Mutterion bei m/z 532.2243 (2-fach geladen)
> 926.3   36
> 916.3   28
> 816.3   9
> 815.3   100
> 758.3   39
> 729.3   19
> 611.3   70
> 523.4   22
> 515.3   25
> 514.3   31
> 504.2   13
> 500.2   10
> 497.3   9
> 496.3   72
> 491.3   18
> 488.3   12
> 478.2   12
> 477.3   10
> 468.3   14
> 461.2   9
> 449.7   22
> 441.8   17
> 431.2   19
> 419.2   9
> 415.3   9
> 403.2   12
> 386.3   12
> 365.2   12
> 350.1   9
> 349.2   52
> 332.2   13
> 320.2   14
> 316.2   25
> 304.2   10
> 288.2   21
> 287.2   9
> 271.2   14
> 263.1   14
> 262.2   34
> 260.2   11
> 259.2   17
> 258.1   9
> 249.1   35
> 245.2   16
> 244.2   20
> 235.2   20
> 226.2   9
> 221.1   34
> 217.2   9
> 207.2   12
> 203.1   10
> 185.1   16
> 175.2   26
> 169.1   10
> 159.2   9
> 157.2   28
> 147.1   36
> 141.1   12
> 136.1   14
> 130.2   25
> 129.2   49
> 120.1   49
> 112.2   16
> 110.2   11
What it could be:
1. M(ox)TGFDFSDK (99%)
Mods: oxidation on M1; Matched intensity: 46%; Bond coverage: 8 of 8; Precursor neutral mass: 1062.434 Da; Residues the ladder does not order: none
Fragment annotation:
y7 815.3
y4 496.3
y5 611.3
y3 349.2
y1-18 129.2
y6 758.3
y1 147.1
b2 249.1
y2 262.2
a2 221.1
y8 916.3
precursor-18(2+) 523.4
y2-18 244.2
y3-17 332.2
y4-18 478.2
y7 13C 816.3
y4 13C 497.3
y3 13C 350.1

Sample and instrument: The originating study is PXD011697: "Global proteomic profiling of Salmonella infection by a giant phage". The sample was sourced from Salmonella phage SPN3US. Experimental condition: material: cells; medium: M9CA medium with glucose. Digestion enzyme: trypsin. Measured on Orbitrap Fusion Lumos. Low-resolution MS/MS; allow 0.5 m/z on fragment masses.